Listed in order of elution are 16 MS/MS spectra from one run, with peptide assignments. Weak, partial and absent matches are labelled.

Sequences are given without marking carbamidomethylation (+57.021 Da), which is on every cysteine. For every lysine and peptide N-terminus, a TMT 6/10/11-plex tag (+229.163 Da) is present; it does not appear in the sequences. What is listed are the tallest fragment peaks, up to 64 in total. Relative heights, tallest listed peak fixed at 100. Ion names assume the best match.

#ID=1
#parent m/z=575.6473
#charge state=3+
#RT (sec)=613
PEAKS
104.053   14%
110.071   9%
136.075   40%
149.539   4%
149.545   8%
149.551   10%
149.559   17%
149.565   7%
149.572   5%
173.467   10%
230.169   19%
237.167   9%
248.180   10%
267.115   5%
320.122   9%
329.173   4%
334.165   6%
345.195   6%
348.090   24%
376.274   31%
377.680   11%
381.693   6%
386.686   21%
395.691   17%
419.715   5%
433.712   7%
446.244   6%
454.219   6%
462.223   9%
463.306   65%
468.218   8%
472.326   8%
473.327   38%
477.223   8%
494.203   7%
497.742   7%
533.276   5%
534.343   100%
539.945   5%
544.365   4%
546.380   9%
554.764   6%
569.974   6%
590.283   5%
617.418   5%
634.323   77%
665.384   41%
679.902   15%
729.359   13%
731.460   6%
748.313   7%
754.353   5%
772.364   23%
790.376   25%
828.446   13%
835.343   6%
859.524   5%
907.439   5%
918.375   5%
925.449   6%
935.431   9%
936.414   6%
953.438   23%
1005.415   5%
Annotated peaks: y1 at 376.274, y3 at 546.380, y4 at 617.418, y5 at 731.460, y7 at 859.524, b5 at 729.359, b6²⁺ at 433.712, b7²⁺ at 462.223, b8²⁺ at 497.742, b9²⁺ at 554.764, b10²⁺ at 590.283, y2-NH3 at 472.326, precursor-NH3³⁺ at 569.974, immonium H at 110.071, tag ion at 230.169
Candidates, best first:
* SPEADHGANAGLK - probable
Modifications: only the fixed ones | Chemical formula: C68[13C]8H123N19[15N]2O24

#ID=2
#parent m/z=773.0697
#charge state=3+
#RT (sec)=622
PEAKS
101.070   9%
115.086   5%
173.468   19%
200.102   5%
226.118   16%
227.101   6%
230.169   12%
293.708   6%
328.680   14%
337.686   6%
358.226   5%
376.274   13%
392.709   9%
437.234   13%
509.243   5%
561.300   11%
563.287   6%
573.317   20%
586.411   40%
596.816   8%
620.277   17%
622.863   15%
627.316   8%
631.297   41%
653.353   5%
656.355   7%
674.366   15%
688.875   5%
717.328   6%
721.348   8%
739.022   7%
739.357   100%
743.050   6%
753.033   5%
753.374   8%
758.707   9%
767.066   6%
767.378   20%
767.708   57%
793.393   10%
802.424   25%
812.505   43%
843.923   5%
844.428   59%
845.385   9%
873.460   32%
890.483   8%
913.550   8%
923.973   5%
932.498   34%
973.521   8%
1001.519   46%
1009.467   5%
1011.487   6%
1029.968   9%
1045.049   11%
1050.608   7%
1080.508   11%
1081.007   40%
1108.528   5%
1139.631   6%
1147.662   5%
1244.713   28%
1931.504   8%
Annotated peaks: y6 at 627.316, y10 at 1011.487, b7²⁺ at 561.300, b8²⁺ at 596.816, b9²⁺ at 653.353, b10²⁺ at 688.875, precursor-NH3³⁺ at 767.066, immonium Q at 101.070, tag ion at 230.169
Candidates, best first:
* RYTQSQQALANQAPGNPSR with an M+1 precursor - outside chance

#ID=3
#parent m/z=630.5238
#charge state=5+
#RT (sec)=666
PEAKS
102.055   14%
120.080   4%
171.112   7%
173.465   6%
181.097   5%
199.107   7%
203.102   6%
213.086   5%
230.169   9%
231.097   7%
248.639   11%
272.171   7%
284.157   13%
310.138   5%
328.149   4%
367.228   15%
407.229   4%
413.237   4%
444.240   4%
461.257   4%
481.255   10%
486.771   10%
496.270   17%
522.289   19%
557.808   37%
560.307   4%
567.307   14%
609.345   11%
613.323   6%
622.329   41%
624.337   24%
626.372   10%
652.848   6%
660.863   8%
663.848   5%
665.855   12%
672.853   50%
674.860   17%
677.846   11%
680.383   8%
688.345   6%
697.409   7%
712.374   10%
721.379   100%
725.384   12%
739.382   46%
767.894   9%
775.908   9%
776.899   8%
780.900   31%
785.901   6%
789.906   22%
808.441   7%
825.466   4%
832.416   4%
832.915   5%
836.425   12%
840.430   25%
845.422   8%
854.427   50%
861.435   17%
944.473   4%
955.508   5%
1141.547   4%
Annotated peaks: y2 at 272.171, y5 at 626.372, y6 at 697.409, y7 at 825.466, y7²⁺ at 413.237, y8²⁺ at 486.771, y9²⁺ at 522.289, y10²⁺ at 557.808, y11²⁺ at 622.329, y12²⁺ at 672.853, y13²⁺ at 721.379, y13³⁺ at 481.255, y14²⁺ at 785.901, y15²⁺ at 836.425, y23³⁺ at 861.435, b1 at 367.228, b2 at 496.270, b2²⁺ at 248.639, b3 at 567.307, b3²⁺ at 284.157, b6²⁺ at 461.257, b8²⁺ at 560.307, b9²⁺ at 624.337, b10²⁺ at 674.860, b11²⁺ at 739.382, b12²⁺ at 789.906, b13²⁺ at 854.427, y5-NH3 at 609.345, y6-NH3 at 680.383, y7-NH3 at 808.441, y8-NH3 at 955.508, y11-H2O²⁺ at 613.323, y12-H2O²⁺ at 663.848, y13-H2O²⁺ at 712.374, y14-H2O²⁺ at 776.899, b10-H2O²⁺ at 665.855, b12-H2O²⁺ at 780.900, b13-H2O²⁺ at 845.422, b15-H2O²⁺ at 944.473, PT-CO internal at 171.112, PT-H2O internal at 181.097, PT internal at 199.107, TE-CO internal at 203.102, TE-H2O internal at 213.086, TE internal at 231.097, TEP-H2O internal at 310.138, TEP internal at 328.149, immonium E at 102.055, immonium F at 120.080, tag ion at 230.169
Candidates, best first:
* HEAPTRPTQTETEPTEAAFQAPTRPR - secure
Modifications: only the fixed ones | Chemical formula: C132[13C]4H215N40[15N]O45

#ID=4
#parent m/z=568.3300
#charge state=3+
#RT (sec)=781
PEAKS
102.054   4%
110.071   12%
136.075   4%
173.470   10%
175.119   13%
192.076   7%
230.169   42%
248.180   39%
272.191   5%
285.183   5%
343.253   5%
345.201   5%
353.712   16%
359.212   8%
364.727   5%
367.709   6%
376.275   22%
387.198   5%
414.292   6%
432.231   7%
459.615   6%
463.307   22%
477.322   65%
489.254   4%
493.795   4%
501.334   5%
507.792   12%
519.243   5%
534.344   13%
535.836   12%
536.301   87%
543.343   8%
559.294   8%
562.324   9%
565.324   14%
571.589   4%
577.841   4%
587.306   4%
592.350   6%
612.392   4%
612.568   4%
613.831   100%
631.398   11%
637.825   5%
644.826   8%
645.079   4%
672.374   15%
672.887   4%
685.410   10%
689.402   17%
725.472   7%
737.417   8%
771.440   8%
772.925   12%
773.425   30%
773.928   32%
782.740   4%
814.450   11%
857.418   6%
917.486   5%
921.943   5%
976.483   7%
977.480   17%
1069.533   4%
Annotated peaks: y1 at 376.275, y2 at 477.322, y3 at 592.350, y4 at 689.402, y4²⁺ at 345.201, y10²⁺ at 672.887, b1 at 359.212, b4 at 672.374, b5 at 771.440, b7²⁺ at 507.792, b9²⁺ at 613.831, precursor-H2O³⁺ at 562.324, immonium E at 102.054, tag ion at 230.169
Candidates, best first:
* EIAEVSRPN[+0.9840]TK - secure
Modifications: deamidation on N9 | Chemical formula: C68[13C]8H129N17[15N]2O24

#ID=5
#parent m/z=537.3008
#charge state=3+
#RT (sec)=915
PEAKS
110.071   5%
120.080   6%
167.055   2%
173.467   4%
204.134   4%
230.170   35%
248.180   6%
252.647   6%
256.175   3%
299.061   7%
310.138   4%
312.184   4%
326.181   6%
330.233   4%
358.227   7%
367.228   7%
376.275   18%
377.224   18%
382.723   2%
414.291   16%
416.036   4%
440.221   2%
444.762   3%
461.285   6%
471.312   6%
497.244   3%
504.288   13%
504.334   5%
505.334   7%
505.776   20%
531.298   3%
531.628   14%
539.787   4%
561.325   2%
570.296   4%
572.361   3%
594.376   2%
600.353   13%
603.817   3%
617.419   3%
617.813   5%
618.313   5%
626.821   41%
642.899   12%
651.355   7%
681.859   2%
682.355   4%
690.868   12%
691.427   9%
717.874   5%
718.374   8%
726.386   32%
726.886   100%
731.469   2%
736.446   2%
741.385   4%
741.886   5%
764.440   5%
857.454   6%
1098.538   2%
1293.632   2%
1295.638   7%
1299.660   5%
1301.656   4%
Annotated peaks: nothing assigned
Candidates, best first: none found

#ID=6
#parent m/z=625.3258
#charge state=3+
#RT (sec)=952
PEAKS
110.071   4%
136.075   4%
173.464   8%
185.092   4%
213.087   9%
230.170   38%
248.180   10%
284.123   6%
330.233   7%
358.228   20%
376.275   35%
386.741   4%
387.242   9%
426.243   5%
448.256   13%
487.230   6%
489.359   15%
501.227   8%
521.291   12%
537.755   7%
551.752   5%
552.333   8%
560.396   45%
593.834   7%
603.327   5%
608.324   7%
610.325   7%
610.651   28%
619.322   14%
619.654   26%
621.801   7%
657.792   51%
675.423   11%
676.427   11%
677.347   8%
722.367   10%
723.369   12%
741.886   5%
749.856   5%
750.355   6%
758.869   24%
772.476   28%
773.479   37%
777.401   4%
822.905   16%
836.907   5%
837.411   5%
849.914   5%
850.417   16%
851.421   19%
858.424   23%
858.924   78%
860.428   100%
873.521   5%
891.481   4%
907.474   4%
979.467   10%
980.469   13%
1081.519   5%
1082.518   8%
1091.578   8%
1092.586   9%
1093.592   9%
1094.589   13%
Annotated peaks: y1 at 376.275, y2 at 489.359, y3 at 560.396, y4 at 675.423, y5 at 772.476, y5²⁺ at 386.741, y6 at 873.521, y10²⁺ at 677.347, y11²⁺ at 758.869, b1 at 358.228, b2 at 521.291, b3 at 608.324, b4 at 722.367, b5 at 850.417, y11-NH3²⁺ at 750.355, a1 at 330.233, precursor-H2O³⁺ at 619.322, precursor-NH3³⁺ at 619.654, PDA internal at 284.123, immonium Y at 136.075, tag ion at 230.170
Candidates, best first:
* QYSNQETPDALK, carrying a sodium ion in place of a proton (+21.982 Da) at an undetermined site - probable

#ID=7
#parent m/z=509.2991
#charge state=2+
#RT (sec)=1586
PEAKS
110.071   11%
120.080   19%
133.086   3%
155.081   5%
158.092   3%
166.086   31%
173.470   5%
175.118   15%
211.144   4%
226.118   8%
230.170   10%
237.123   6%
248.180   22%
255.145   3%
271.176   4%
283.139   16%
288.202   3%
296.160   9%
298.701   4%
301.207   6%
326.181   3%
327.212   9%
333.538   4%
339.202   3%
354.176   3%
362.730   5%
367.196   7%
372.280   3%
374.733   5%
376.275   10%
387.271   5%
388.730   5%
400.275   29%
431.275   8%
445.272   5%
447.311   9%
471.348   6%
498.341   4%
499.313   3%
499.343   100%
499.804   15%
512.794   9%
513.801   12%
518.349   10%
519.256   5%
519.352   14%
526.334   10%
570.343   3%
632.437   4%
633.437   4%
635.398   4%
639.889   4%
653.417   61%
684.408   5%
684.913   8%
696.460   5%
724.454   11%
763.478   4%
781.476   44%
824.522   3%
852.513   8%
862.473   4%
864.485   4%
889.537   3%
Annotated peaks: y1 at 166.086, y2 at 237.123, y6 at 519.256, b1 at 301.207, b2 at 400.275, b3 at 499.343, b5 at 653.417, b6 at 724.454, b7 at 781.476, b8 at 852.513, a2 at 372.280, a3 at 471.348, a6 at 696.460, a8 at 824.522, PG internal at 155.081, PGA internal at 226.118, PGAG internal at 283.139, PGAGA internal at 354.176, immonium F at 120.080, tag ion at 230.170
Candidates, best first:
* AVVPGAGAF - secure
Modifications: only the fixed ones | Chemical formula: C45[13C]4H77N10[15N]O12

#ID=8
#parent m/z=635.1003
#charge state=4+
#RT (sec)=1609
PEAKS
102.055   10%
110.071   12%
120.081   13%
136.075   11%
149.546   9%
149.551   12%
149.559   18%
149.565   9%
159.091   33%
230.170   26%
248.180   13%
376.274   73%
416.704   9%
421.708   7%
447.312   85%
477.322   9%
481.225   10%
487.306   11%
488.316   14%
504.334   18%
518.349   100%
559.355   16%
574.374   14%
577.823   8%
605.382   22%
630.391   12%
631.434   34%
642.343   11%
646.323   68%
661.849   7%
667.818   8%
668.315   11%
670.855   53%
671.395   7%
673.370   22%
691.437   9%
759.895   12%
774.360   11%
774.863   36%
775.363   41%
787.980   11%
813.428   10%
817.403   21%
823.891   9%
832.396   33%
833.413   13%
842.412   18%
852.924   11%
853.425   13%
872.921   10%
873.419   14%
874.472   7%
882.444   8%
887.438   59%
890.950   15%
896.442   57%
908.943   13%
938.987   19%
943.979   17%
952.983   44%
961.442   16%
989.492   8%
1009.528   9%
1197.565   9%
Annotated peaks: y1 at 376.274, y2 at 447.312, y3 at 518.349, y4 at 631.434, y11²⁺ at 787.980, b4 at 646.323, b5 at 832.396, b6 at 961.442, b9²⁺ at 759.895, b10²⁺ at 817.403, b11²⁺ at 852.924, b12²⁺ at 896.442, b13²⁺ at 952.983, b14²⁺ at 1009.528, b12-H2O²⁺ at 887.438, b13-H2O²⁺ at 943.979, EK internal at 487.306, AEKD internal at 673.370, immonium E at 102.055, immonium W at 159.091, tag ion at 230.170, b11²⁺ 13C at 853.425
Candidates, best first:
* TDAEWEAEKDASLLAAK with an M+2 precursor - secure
Modifications: only the fixed ones | Chemical formula: C104[13C]12H186N23[15N]3O36

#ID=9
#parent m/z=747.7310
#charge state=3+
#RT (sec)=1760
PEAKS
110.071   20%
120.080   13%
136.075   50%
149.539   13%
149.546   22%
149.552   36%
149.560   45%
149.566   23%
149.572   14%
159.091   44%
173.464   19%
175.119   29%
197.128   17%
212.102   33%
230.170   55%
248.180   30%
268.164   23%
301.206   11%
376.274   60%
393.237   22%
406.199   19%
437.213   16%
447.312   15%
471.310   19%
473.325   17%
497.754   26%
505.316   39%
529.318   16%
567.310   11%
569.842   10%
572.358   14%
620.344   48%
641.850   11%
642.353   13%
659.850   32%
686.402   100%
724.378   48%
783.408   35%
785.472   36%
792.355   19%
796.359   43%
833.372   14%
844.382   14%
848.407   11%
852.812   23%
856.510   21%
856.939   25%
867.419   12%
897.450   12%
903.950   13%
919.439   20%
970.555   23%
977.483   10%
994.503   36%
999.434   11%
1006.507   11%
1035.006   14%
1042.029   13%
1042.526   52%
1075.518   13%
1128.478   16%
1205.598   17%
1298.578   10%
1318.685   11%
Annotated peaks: nothing assigned
Candidates, best first: no confident match

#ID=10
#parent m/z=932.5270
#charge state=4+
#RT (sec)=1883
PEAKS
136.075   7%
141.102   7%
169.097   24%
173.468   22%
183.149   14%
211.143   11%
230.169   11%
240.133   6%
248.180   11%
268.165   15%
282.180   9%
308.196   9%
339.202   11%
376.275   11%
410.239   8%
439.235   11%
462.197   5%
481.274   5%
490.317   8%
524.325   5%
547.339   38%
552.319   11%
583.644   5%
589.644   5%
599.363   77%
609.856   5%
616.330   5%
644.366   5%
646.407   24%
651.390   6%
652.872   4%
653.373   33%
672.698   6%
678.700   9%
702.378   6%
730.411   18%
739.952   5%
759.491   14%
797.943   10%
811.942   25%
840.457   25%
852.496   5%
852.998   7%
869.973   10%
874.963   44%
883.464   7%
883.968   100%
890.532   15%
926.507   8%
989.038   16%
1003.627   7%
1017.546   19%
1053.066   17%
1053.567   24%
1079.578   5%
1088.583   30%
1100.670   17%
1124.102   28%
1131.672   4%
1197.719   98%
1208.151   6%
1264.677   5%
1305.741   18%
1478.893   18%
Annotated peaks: y1 at 376.275, y2 at 490.317, y3 at 547.339, y4 at 646.407, y5 at 759.491, y6 at 890.532, y8 at 1100.670, y9 at 1197.719, y9²⁺ at 599.363, y12 at 1478.893, y12²⁺ at 739.952, b6 at 1131.672, b7²⁺ at 609.856, b8 at 1305.741, b8²⁺ at 653.373, b10²⁺ at 730.411, b11²⁺ at 811.942, b12²⁺ at 840.457, b13²⁺ at 883.968, b15²⁺ at 989.038, b16²⁺ at 1017.546, b17²⁺ at 1053.066, b18²⁺ at 1088.583, b19²⁺ at 1124.102, b21²⁺ at 1208.151, b8-H2O²⁺ at 644.366, b13-H2O²⁺ at 874.963, b18-H2O²⁺ at 1079.578, AP-CO internal at 141.102, AP internal at 169.097, PL-CO internal at 183.149, PL internal at 211.143, AAP internal at 240.133, PLG internal at 268.165, PAL internal at 282.180, LPP internal at 308.196, PLGA internal at 339.202, PLGAA internal at 410.239, PPIM internal at 439.235, PGYGS internal at 462.197, PLGAAA internal at 481.274, PPIML internal at 552.319, PPIMLV internal at 651.390, immonium Y at 136.075, tag ion at 230.169, b17²⁺ 13C at 1053.567
Candidates, best first:
* VKESTQSSPGYGSPLGAAAPALPPIMLVGNK with an M+2 precursor - secure
Modifications: only the fixed ones | Chemical formula: C159[13C]12H281N38[15N]3O48S

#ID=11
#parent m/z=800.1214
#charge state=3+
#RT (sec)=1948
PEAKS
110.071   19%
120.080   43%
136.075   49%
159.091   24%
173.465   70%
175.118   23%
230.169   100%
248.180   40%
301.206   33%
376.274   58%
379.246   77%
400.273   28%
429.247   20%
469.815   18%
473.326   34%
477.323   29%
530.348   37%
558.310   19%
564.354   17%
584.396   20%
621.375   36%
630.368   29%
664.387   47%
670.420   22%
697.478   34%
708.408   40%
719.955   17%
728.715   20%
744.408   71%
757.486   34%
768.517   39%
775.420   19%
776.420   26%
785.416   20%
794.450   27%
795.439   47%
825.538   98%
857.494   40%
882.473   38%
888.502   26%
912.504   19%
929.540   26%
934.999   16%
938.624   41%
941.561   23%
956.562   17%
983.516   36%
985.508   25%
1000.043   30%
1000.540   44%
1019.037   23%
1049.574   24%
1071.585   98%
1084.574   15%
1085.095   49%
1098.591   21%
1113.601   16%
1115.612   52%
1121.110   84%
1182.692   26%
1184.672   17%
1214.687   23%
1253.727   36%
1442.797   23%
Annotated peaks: nothing assigned
Candidates, best first: unassigned

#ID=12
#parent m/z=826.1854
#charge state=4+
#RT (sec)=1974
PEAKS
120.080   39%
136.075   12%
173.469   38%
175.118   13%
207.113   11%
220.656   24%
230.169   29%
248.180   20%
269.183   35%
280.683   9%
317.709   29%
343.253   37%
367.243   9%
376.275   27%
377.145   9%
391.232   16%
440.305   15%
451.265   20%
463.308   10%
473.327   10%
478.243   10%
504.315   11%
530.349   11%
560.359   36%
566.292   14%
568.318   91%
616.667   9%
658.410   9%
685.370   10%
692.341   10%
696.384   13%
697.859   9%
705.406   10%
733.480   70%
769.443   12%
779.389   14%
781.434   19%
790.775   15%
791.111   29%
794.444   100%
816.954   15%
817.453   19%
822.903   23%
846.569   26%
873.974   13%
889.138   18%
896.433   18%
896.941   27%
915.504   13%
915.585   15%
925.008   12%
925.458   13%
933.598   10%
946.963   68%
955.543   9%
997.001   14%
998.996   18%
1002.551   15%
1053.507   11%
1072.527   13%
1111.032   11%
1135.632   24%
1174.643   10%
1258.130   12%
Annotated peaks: y1 at 175.118, y3 at 451.265, y4 at 566.292, y7 at 1135.632, y7²⁺ at 568.318, y10²⁺ at 697.859, y11²⁺ at 779.389, y12²⁺ at 822.903, y13²⁺ at 896.433, y14²⁺ at 946.963, y16²⁺ at 1053.507, y17²⁺ at 1111.032, b1 at 343.253, b2 at 440.305, b5 at 733.480, b6 at 846.569, b7 at 933.598, b7-H2O at 915.585, FDN internal at 377.145, PPPV internal at 391.232, PPPVL internal at 504.315, DPKD internal at 685.370, immonium F at 120.080, immonium Y at 136.075, tag ion at 230.169, y13²⁺ 13C at 896.941
Candidates, best first:
* LPPPVLSFDNVTFSYSGDPKDDLYR with an M+1 precursor - secure
Modifications: only the fixed ones | Chemical formula: C147[13C]8H232N32[15N]2O45

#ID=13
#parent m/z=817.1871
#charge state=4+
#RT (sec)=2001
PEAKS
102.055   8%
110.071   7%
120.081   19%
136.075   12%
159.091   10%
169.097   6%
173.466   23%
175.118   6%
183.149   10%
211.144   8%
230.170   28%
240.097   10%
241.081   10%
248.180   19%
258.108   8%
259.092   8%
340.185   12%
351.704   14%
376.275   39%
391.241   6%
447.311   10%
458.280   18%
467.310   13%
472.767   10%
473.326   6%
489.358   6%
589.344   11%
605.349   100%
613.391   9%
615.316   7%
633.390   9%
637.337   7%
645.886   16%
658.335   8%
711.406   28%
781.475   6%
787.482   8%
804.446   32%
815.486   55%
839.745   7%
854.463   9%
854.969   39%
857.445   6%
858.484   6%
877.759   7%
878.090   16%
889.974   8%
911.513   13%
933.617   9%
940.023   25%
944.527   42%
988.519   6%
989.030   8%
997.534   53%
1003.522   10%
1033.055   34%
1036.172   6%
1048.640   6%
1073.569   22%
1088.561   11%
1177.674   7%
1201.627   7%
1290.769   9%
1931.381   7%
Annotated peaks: y1 at 376.275, y4 at 933.617, y4²⁺ at 467.310, y5 at 1048.640, y6 at 1177.674, y6²⁺ at 589.344, y7 at 1290.769, y7²⁺ at 645.886, y8²⁺ at 711.406, y9²⁺ at 804.446, y10²⁺ at 854.969, y11²⁺ at 911.513, y12²⁺ at 940.023, y13²⁺ at 997.534, y14²⁺ at 1033.055, b2 at 458.280, b3 at 605.349, b5 at 815.486, b6 at 944.527, b7 at 1073.569, b8 at 1201.627, y13-NH3²⁺ at 989.030, y15-NH3²⁺ at 1088.561, PL-CO internal at 183.149, PL internal at 211.144, EQ-H2O internal at 240.097, EE-H2O internal at 241.081, EQ internal at 258.108, EE internal at 259.092, PLE internal at 340.185, immonium E at 102.055, immonium F at 120.081, immonium W at 159.091, tag ion at 230.170
Candidates, best first:
* EVFPLEEQAN[+0.9840]GLTWMLEDEAKK - probable
Modifications: deamidation on N10 | Chemical formula: C139[13C]12H236N29[15N]3O45S

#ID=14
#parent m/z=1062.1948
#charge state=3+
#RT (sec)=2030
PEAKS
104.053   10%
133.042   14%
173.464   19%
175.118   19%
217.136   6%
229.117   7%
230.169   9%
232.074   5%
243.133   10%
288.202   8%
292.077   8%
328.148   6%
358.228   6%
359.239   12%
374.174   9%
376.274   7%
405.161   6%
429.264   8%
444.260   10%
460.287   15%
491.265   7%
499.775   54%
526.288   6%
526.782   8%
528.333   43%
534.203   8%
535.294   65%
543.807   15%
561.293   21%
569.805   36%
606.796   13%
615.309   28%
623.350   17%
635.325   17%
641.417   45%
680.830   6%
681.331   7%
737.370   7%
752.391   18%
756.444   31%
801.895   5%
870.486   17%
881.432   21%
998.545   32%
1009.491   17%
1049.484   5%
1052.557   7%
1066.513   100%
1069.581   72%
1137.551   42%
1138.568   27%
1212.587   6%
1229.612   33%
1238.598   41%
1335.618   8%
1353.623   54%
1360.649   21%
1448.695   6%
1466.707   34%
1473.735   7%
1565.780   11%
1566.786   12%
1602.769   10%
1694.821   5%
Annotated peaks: y1 at 175.118, y2 at 288.202, y3 at 359.239, y4 at 460.287, y5 at 623.350, y6 at 752.391, y7 at 881.432, y8 at 1009.491, y9 at 1066.513, y10 at 1137.551, y11 at 1238.598, y12 at 1353.623, y13 at 1466.707, y14 at 1565.780, y15 at 1694.821, b1 at 358.228, b2 at 429.264, b3 at 528.333, b4 at 641.417, b5 at 756.444, b6 at 870.486, b7 at 998.545, b8 at 1069.581, b9 at 1229.612, y9-NH3 at 1049.484, y12-H2O at 1335.618, y13-H2O at 1448.695, b8-NH3 at 1052.557, b9-NH3 at 1212.587, ID internal at 229.117, AC internal at 232.074, LE internal at 243.133, immonium M at 104.053, immonium C(cam) at 133.042, tag ion at 230.169, y14 13C at 1566.786
Candidates, best first:
* QAVIDNQACM[+15.9949]LEVLDTAGQEEYTALR with an M+1 precursor - probable
Modifications: oxidation on M10 | Chemical formula: C131[13C]4H220N35[15N]O48S2

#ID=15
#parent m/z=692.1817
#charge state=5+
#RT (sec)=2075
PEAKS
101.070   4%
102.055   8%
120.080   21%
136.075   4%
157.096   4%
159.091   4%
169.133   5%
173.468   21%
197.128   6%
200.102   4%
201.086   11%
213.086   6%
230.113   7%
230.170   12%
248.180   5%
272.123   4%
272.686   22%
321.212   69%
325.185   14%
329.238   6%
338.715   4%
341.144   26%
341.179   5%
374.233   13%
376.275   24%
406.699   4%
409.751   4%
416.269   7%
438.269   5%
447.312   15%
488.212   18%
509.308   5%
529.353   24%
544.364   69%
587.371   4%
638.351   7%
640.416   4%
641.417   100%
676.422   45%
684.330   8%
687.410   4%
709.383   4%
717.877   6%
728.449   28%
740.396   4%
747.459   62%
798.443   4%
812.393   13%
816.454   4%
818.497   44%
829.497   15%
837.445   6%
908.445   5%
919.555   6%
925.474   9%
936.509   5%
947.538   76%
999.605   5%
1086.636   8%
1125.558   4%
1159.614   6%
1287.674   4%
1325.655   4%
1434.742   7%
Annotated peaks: y1 at 376.275, y2 at 447.312, y3 at 544.364, y3²⁺ at 272.686, y4 at 641.417, y4²⁺ at 321.212, y5 at 728.449, y6 at 829.497, y8 at 999.605, y9 at 1086.636, b1 at 329.238, b2 at 416.269, b3 at 529.353, b4 at 676.422, b5 at 747.459, b6 at 818.497, b7 at 947.538, b9 at 1159.614, b10 at 1287.674, b11 at 1434.742, PV-CO internal at 169.133, PV internal at 197.128, AQ internal at 200.102, AE internal at 201.086, PD internal at 213.086, AAE internal at 272.123, PVQ internal at 325.185, PDQ internal at 341.144, PVQL internal at 438.269, PDQF internal at 488.212, PVQLA internal at 509.308, PVQLAE internal at 638.351, PDQFPV internal at 684.330, immonium Q at 101.070, immonium E at 102.055, immonium F at 120.080, tag ion at 230.170
Candidates, best first:
* VSIFAAEPDQFPVQLAEAQVSGLTSPPAK with an M+1 precursor - secure
Modifications: only the fixed ones | Chemical formula: C152[13C]8H253N35[15N]2O47

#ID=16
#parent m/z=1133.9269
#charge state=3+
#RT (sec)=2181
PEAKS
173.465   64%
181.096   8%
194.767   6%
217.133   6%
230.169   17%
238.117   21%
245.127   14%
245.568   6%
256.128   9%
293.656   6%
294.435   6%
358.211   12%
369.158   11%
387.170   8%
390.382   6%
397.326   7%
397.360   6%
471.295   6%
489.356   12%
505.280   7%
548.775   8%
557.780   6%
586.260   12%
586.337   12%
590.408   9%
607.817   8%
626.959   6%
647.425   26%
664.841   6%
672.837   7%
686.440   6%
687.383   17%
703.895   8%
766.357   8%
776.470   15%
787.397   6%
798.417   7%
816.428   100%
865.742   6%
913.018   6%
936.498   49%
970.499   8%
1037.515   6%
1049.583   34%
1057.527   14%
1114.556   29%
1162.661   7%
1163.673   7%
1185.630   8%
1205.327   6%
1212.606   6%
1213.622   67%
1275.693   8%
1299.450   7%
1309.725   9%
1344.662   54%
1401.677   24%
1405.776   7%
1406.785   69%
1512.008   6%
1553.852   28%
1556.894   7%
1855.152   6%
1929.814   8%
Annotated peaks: y2 at 489.356, y3 at 590.408, y4 at 647.425, y5 at 776.470, y6 at 936.498, y7 at 1049.583, y8 at 1162.661, y9 at 1309.725, y10 at 1406.785, y10²⁺ at 703.895, y11 at 1553.852, b3 at 586.337, b4 at 687.383, b5 at 816.428, b7 at 970.499, b8 at 1057.527, b9 at 1114.556, b10 at 1213.622, b11 at 1344.662, b12 at 1401.677, b5-H2O at 798.417, a10 at 1185.630, FP-CO internal at 217.133, GPT-H2O internal at 238.117, FP internal at 245.127, GPT internal at 256.128, PFL internal at 358.211, MGPT internal at 387.170, PFLI internal at 471.295, FPFL internal at 505.280, tag ion at 230.169, y8 13C at 1163.673
Candidates, best first:
* QVETEPGSGVMGPTM[+15.9949]VFPFLICEGTKL with an M+1 precursor - probable
Modifications: oxidation on M15 | Chemical formula: C146[13C]8H246N32[15N]2O45S3

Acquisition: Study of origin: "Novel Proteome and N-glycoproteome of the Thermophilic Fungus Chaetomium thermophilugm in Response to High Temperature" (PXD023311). The origin of the sample is Thermochaetoides thermophila. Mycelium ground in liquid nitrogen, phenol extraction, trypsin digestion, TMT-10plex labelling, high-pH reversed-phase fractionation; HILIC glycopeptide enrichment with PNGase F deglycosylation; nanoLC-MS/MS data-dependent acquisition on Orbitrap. Conditions of this sample: strain: CGMCC 3.17990; material: mycelium; medium: CCM medium; time: 3 days growth; temperature: 30, 50 and 55 °C mixed in one TMT set; fraction: 10. Enzyme: trypsin. How were the spectra acquired? On Q Exactive Plus, using HCD.